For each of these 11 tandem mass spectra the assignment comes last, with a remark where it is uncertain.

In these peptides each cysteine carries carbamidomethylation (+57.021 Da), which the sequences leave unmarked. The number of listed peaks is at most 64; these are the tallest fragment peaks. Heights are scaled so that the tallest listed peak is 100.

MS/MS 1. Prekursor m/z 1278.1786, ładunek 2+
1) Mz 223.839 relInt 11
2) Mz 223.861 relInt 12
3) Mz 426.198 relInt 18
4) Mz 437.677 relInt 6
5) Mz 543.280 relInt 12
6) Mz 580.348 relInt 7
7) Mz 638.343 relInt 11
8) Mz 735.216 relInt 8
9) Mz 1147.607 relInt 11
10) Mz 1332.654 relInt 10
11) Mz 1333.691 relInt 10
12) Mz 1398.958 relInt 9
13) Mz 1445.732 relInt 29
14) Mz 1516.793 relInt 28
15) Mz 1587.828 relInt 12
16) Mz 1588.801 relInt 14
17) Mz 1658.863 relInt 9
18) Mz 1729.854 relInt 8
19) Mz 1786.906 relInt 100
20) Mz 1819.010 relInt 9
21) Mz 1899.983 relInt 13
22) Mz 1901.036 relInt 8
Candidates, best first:
* TGLGDVLIGAAAAIADYNGVASASHIK	90%
Peak annotations:
1332.654  y13+
1445.732  y14+ +I
1516.793  y15+ +A
1587.828  y16+ +A
1658.863  y17+ +A
1729.854  y18+ +A
1786.906  y19+ +G
1899.983  y20+ +I
543.280  b6+
426.198  b5-H2O+
638.343  b7-H2O+

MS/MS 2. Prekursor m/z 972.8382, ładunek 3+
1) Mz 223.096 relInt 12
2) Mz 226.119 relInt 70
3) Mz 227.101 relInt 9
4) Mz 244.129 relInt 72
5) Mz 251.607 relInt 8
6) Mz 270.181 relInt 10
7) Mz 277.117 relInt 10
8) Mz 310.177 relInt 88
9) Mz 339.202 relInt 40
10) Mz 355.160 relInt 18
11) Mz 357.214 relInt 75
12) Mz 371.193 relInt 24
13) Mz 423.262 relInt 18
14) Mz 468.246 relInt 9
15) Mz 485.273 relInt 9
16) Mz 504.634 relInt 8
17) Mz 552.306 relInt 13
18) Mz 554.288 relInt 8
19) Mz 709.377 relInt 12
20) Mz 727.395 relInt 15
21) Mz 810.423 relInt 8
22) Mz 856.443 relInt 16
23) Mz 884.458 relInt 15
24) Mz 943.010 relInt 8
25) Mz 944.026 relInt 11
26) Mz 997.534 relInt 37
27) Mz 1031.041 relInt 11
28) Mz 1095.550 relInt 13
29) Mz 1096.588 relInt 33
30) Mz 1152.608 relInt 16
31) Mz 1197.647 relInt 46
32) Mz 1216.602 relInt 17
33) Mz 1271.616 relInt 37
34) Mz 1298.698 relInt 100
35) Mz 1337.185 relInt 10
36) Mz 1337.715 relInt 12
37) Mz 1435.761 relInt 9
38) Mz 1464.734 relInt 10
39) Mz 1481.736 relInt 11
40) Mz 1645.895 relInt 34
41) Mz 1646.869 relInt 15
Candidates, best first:
* DKLQELESAQEPLHTTVINAFELYK	99%
Peak annotations:
310.177  y2+ +YK
423.262  y3+ +L
552.306  y4+ +E
884.458  y7+ +NAF
997.534  y8+ +I
1096.588  y9+ +V
1197.647  y10+ +T
1298.698  y11+ +T
1435.761  y12+ +H
1645.895  y14+ +PL
1031.041  y18++
1095.550  y19++ +E
1216.602  y21++ +EL
1337.185  y23++ +LQ
244.129  b2+ +DK
357.214  b3+ +L
485.273  b4+ +Q
727.395  b6+ +EL
856.443  b7+ +E
1271.616  b11+
1481.736  b13+ +PL
943.010  y16-H2O++
226.119  b2-H2O+
227.101  b2-NH3+
339.202  b3-H2O+
468.246  b4-NH3+
709.377  b6-H2O+
1464.734  b13-NH3+
277.117  internal FE
355.160  internal QEP
371.193  internal LQE

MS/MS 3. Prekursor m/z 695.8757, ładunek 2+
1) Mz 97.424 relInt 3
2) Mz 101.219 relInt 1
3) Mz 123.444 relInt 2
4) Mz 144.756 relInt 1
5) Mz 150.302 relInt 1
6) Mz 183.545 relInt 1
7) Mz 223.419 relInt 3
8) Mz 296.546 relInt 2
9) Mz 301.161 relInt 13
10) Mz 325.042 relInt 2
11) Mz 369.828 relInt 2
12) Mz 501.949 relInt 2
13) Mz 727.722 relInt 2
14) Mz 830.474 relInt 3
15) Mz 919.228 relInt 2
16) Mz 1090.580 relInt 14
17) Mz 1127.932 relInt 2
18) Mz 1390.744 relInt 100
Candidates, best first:
* SGRPYVEIIGSGR	60%
Peak annotations:
830.474  y8+
1090.580  y10+ +PY
301.161  b3+ +SGR
1390.744  precursor+

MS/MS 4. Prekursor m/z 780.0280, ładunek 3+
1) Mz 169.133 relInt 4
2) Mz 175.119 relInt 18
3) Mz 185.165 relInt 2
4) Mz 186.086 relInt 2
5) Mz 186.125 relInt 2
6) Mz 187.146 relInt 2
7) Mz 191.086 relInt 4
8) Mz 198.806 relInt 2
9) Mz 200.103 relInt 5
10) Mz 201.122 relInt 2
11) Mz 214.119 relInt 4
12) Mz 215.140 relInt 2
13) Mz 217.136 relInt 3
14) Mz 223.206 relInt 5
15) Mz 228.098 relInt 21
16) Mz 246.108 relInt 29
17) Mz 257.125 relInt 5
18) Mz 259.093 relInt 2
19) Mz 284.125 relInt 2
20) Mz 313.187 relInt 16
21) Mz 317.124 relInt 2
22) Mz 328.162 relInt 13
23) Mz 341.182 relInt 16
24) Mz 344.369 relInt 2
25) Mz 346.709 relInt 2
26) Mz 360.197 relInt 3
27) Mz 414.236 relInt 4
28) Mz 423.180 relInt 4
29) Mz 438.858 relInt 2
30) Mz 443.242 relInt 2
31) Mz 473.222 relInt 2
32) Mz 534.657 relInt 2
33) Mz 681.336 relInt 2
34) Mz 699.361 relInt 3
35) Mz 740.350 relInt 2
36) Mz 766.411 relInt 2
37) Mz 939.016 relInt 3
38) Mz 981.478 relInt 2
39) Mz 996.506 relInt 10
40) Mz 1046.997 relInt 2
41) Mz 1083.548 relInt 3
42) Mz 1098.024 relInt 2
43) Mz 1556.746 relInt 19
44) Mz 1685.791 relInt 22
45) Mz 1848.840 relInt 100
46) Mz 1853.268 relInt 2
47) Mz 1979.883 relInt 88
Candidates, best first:
* SGTLMYECSFNLTNRGFGQR	90%
Peak annotations:
175.119  y1+ +R
360.197  y3+ +GQ
1556.746  y13+
1685.791  y14+ +E
1848.840  y15+ +Y
1979.883  y16+ +M
1046.997  y17++ +L
246.108  b3+ +SGT
228.098  b3-H2O+
341.182  b4-H2O+
186.086  internal GQ
187.146  internal TL-CO
215.140  internal TL

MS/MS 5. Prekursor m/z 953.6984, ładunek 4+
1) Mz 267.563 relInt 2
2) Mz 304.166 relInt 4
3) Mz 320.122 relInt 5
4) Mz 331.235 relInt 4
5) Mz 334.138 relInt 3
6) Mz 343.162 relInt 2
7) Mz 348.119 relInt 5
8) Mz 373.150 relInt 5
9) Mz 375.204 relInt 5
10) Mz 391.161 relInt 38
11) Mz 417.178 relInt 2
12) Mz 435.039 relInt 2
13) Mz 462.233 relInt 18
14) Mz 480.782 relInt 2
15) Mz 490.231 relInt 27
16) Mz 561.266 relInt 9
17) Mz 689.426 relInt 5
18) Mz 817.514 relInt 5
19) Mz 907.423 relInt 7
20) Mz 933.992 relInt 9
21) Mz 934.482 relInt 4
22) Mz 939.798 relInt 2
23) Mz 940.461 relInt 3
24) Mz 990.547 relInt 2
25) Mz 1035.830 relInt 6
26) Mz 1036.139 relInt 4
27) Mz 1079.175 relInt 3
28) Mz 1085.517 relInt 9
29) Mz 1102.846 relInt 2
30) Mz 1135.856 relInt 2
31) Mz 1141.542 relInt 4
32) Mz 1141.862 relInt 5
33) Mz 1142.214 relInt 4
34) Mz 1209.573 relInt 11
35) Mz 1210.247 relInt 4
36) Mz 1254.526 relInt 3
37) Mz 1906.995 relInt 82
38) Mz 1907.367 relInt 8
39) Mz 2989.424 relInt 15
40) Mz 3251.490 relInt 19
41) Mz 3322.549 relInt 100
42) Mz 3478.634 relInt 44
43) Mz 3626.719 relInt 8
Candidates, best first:
* ADFGVAFDGDGDRSIFCDDRGSIYWGDKTGSLLAK	90%
Peak annotations:
331.235  y3+ +LAK
689.426  y7+
817.514  y8+ +K
933.992  y17++
939.798  y25+++
2989.424  y27+ +GD
3251.490  y29+ +FD
3322.549  y30+ +A
3478.634  y32+ +GV
334.138  b3+ +ADF
391.161  b4+ +G
490.231  b5+ +V
561.266  b6+ +A
373.150  b4-H2O+
462.233  a5+
304.166  internal FGV
320.122  internal DFG
375.204  internal FGVA

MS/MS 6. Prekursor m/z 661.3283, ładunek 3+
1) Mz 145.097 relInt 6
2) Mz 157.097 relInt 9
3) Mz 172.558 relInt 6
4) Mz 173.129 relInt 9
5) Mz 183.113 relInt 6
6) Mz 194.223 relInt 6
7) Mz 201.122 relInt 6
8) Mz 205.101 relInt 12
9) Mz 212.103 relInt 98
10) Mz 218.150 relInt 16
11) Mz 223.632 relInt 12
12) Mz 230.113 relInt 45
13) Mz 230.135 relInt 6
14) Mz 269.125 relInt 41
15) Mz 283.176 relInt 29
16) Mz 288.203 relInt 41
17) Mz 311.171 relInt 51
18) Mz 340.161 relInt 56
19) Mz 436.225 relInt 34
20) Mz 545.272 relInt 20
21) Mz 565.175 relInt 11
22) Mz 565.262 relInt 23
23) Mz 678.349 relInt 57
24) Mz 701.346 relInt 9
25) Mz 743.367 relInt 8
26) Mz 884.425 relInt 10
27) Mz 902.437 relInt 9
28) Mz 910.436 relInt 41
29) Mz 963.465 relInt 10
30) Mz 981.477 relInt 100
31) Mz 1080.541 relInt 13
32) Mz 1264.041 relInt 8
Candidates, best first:
* GATVYAPGNAVATMIESMAK	90%
Peak annotations:
218.150  y2+ +AK
436.225  y4+ +SM
565.262  y5+ +E
678.349  y6+ +I
910.436  y8+ +TM
981.477  y9+ +A
1080.541  y10+ +V
230.113  b3+ +GAT
902.437  b10+
201.122  y2-NH3+
963.465  y9-H2O+
701.346  y14-H2O++
212.103  b3-H2O+
311.171  b4-H2O+
545.272  b6-H2O+
884.425  b10-H2O+
269.125  internal PGN
340.161  internal APGN

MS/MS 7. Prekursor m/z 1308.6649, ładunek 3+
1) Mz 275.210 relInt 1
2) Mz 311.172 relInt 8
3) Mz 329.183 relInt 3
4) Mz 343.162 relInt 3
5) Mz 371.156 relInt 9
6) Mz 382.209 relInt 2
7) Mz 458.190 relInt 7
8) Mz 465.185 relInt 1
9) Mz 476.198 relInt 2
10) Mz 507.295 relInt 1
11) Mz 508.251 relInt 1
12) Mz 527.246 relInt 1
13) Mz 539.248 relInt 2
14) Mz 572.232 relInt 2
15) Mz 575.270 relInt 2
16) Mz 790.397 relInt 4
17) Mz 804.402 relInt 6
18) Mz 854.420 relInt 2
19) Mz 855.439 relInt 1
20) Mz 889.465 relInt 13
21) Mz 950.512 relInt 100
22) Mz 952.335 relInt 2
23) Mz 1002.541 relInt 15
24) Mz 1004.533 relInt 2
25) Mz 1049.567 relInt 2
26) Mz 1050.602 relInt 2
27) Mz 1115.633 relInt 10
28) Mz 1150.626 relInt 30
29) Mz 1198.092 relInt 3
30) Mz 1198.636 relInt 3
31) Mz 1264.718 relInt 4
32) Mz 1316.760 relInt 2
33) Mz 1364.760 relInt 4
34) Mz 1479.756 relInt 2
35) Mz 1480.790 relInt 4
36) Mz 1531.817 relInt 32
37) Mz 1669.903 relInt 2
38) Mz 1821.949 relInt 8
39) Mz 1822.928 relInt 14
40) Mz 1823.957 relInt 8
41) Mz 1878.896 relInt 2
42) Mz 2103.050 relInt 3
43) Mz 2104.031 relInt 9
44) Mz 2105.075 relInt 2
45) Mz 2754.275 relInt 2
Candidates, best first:
* ASTTDVSKVILTVTDPSADSNPGSTDTITVPAFQMTKK	90%
Peak annotations:
275.210  y2+ +KK
507.295  y4+ +MT
950.512  y8+
1049.567  y9+ +V
1150.626  y10+ +T
1364.760  y12+ +TI
1821.949  y17+
476.198  b5+
575.270  b6+ +V
790.397  b8+ +SK
889.465  b9+ +V
1002.541  b10+ +I
1115.633  b11+ +L
1531.817  b15+
2103.050  b21+
854.420  y16-NH3++
1823.957  y35-H2O++
343.162  b4-H2O+
458.190  b5-H2O+
371.156  internal DPSA
572.232  internal PSADSN

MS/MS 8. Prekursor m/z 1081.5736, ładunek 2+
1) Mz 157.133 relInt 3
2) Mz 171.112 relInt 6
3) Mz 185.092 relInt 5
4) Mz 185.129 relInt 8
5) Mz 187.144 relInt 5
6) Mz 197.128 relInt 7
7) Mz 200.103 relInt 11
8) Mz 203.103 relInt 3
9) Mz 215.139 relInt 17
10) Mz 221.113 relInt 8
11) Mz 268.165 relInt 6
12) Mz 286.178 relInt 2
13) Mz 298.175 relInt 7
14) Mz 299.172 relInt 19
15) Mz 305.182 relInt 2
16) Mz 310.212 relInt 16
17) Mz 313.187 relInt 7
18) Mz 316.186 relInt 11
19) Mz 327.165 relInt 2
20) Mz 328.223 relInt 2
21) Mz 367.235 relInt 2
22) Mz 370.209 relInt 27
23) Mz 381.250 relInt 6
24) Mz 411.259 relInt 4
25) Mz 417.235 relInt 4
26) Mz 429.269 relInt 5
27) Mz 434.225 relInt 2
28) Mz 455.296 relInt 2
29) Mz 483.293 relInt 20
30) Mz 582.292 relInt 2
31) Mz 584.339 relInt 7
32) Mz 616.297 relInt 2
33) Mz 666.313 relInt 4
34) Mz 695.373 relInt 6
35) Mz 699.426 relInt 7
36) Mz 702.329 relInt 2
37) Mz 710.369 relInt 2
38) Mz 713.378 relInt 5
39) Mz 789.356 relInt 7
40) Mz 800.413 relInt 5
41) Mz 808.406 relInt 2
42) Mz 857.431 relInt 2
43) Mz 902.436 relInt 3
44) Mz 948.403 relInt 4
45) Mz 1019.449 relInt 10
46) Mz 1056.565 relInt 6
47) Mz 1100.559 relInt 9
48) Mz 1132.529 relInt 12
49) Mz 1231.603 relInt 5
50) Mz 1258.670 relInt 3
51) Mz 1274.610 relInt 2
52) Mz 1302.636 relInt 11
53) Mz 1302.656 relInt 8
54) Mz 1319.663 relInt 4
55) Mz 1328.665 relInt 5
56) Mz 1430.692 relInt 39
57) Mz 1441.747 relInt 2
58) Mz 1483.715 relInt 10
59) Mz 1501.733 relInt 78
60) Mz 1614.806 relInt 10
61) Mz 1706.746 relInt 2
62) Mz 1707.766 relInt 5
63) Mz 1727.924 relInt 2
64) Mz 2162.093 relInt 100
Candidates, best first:
* AVQALTESKGDMAQAILTLTT	99%
Peak annotations:
221.113  y2+ +TT
171.112  b2+ +AV
299.172  b3+ +Q
370.209  b4+ +A
483.293  b5+ +L
584.339  b6+ +T
713.378  b7+ +E
800.413  b8+ +S
1100.559  b11+ +KGD
1231.603  b12+ +M
616.297  b12++
1302.636  b13+ +A
1430.692  b14+ +Q
1501.733  b15+ +A
1614.806  b16+ +I
203.103  y2-H2O+
316.186  y3-H2O+
417.235  y4-H2O+
695.373  b7-H2O+
1483.715  b15-H2O+
455.296  a5+
157.133  internal AL-CO
185.129  internal AL
187.144  internal LT-CO
197.128  internal LT-H2O
200.103  internal QA
215.139  internal LT
268.165  internal ALT-H2O
286.178  internal ALT
310.212  internal ILT-H2O
313.187  internal QAL
328.223  internal ILT
429.269  internal LTLT

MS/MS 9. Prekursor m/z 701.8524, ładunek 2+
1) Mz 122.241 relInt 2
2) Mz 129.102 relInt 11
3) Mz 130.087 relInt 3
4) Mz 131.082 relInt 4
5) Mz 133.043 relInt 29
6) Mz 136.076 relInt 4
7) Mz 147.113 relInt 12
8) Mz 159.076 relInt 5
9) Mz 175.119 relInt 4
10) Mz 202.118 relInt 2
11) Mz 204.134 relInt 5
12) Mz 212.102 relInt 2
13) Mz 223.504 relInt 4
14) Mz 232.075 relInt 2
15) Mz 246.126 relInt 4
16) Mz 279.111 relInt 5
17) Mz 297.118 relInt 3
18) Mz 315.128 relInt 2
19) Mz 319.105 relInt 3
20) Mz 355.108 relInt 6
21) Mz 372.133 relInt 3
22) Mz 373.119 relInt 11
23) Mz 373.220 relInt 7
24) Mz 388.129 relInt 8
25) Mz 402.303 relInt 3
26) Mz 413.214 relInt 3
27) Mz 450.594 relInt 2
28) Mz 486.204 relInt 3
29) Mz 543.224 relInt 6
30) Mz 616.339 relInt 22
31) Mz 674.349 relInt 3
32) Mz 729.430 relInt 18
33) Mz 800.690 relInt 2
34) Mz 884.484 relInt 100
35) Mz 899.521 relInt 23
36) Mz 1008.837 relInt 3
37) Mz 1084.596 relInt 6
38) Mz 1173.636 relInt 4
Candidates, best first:
* SACSLPISVDTPR	99%
Peak annotations:
175.119  y1+ +R
373.220  y3+ +TP
674.349  y6+ +SVD
884.484  y8+ +PI
1084.596  y10+ +SL
159.076  b2+ +SA
319.105  b3+ +C
388.129  b4-H2O+
131.082  a2+
232.075  internal AC
133.043  imm(C(cam))

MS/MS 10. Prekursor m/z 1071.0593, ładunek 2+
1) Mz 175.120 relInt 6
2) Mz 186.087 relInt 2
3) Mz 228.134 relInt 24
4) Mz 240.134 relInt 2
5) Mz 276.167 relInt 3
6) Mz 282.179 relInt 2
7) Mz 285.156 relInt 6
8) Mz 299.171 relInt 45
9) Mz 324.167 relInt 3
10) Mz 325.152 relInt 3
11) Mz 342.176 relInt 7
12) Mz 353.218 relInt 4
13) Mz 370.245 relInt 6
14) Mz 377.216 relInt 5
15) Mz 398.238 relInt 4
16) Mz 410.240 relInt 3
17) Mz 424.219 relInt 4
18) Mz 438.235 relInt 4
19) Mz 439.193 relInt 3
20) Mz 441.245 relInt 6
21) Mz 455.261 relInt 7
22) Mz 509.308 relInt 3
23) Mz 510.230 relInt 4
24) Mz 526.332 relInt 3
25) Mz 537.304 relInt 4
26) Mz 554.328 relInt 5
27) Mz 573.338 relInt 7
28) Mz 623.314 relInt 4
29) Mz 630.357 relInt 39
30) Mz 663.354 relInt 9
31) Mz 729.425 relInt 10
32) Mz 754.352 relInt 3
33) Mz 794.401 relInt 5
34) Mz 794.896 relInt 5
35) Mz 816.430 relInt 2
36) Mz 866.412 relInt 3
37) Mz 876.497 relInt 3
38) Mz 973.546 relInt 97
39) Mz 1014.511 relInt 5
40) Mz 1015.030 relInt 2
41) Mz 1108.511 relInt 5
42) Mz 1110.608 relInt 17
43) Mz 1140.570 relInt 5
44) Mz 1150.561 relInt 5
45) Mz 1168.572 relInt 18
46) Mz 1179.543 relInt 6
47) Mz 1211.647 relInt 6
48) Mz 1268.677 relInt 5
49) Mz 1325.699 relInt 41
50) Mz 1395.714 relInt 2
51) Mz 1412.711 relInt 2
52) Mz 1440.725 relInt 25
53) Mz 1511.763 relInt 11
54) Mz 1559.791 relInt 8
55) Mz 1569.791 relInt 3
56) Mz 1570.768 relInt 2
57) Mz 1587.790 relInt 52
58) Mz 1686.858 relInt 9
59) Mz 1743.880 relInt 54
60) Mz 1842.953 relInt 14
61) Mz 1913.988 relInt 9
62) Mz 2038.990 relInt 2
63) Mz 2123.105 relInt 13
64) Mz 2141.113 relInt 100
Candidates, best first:
* INAVGVFDGGTHPFVGPVTTR	99%
Peak annotations:
175.120  y1+ +R
276.167  y2+ +T
377.216  y3+ +T
573.338  y5+ +PV
630.357  y6+ +G
729.425  y7+ +V
876.497  y8+ +F
973.546  y9+ +P
1110.608  y10+ +H
1211.647  y11+ +T
1268.677  y12+ +G
1325.699  y13+ +G
663.354  y13++
1440.725  y14+ +D
1587.790  y15+ +F
794.401  y15++
1686.858  y16+ +V
1743.880  y17+ +G
1842.953  y18+ +V
1913.988  y19+ +A
1014.511  y20++ +N
228.134  b2+ +IN
299.171  b3+ +A
398.238  b4+ +V
455.261  b5+ +G
554.328  b6+ +V
816.430  b8+ +FD
1168.572  b12+
1511.763  b15+ +PFV
1569.791  y15-H2O+
1570.768  y15-NH3+
438.235  b5-NH3+
537.304  b6-NH3+
1150.561  b12-H2O+
370.245  a4+
526.332  a6+
2141.113  precursor+
186.087  internal NA
285.156  internal NAV
342.176  internal NAVG
353.218  internal VGPV
794.896  y15++ isotope

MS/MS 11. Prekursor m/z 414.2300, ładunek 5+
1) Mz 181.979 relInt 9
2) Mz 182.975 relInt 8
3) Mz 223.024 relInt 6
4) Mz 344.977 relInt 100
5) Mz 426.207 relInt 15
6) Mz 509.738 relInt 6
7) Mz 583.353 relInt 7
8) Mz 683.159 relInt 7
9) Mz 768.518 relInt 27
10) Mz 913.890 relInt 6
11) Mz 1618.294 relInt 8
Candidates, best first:
* QAAAAAAGFDPGRDVRPLKR	60%
Peak annotations:
768.518  y6+

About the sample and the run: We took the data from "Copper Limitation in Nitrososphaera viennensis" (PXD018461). The sample material stems from Nitrososphaera viennensis EN76. Enzymatic digestion was performed using trypsin. Mass spectrometer used: Q Exactive Plus. Multiply charged fragments may be listed at their singly charged m/z, since the data were charge-deconvoluted.